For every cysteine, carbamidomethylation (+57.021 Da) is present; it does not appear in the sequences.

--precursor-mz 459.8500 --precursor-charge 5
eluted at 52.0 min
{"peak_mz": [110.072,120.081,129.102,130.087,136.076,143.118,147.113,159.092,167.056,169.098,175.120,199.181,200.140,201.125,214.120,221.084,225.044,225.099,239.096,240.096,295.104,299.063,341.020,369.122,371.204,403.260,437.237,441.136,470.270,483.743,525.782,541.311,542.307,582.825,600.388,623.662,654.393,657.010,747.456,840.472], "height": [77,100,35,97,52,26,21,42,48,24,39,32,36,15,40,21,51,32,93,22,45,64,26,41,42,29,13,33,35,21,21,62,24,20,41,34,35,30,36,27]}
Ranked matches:
  VNLTSNHLLYHYWIAVSHK - strong
Elemental formula: C108H159N29O27
Monoisotopic mass: 2294.1960 Da
Precursor mass error: +7.7 ppm
Explained intensity: 38%
Cleavages seen: 8 of 18
Organism: Homo sapiens
Measured neutral mass: 2294.214 Da
Residues whose order the peaks leave open: V1-N2, T4-Y12, S17-H18
Peaks accounted for: 110.072: Imm-H, 129.102: y(1)-H2O, 130.087: y(1)-NH3, 136.076: Imm-Y, 147.113: y(1), 159.092: Imm-W, 214.120: b(2), 371.204: y(3), 470.270: y(4), 541.311: y(5), 654.393: y(6), 657.010: y(16)³⁺, 840.472: y(7)

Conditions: Sample source (organism): Homo sapiens. The spectra were recorded with HCD fragmentation.